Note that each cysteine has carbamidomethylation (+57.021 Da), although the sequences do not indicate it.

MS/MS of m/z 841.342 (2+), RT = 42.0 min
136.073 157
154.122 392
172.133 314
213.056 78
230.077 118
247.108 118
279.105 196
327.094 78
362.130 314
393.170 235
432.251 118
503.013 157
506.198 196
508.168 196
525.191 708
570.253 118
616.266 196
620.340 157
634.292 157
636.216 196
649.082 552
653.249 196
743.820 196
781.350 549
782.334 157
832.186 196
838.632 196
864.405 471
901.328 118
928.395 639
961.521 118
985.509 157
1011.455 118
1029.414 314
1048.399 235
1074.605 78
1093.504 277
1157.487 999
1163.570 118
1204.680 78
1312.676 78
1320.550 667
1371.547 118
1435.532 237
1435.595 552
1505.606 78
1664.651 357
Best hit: KFNDEFM(ox)TQYDNN [99%]
Modified residues: oxidation on M7
Elemental formula: C72H100N18O27S
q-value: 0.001
Species: Arabidopsis thaliana
Measured neutral mass: 1680.669 Da
Identified fragments:
- immonium Y, 136.073
- y2-NH3+, 230.077
- y3+, 362.130
- y4-NH3+, 508.168
- y4+, 525.191
- b5-H2O+, 616.266
- y5-NH3+, 636.216
- y5+, 653.249
- b6+, 781.350
- y7+, 901.328
- b7+, 928.395
- y8+, 1048.399
- b9+, 1157.487
- b10+, 1320.550
- b11+, 1435.595

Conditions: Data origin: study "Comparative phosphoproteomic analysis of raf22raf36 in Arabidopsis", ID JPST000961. Sample from Arabidopsis thaliana. The sample was digested using trypsin. Data acquired on TripleTOF 5600.